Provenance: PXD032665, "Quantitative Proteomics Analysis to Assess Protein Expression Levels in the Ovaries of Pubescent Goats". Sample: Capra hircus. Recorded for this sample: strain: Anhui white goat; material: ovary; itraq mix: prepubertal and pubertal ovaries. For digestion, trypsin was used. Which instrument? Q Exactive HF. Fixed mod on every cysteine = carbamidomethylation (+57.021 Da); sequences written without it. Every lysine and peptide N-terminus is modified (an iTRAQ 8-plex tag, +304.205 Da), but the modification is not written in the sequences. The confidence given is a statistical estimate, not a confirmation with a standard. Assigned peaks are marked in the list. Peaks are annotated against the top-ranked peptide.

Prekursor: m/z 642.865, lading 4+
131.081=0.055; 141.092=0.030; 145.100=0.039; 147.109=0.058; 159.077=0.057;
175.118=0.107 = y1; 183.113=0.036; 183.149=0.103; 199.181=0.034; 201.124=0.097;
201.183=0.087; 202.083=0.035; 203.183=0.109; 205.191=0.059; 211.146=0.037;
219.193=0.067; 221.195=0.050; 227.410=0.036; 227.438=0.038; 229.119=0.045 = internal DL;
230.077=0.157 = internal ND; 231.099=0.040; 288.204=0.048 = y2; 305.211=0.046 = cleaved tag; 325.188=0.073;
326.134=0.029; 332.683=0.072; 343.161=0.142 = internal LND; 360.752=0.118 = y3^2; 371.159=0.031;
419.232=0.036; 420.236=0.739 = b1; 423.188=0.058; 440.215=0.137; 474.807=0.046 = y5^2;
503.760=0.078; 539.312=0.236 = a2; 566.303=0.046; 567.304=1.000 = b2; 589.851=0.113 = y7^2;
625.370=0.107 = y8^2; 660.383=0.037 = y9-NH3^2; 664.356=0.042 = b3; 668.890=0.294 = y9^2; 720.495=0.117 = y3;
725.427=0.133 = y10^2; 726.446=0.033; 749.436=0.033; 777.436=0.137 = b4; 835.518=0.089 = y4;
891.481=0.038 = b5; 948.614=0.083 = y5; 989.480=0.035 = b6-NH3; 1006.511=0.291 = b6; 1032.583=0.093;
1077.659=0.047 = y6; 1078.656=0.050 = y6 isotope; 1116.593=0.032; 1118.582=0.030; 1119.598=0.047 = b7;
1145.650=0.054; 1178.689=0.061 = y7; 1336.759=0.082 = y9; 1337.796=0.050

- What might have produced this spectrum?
  DFPLNDLLSATELDKIR
Estimated probability: 0.99
Could also be: none close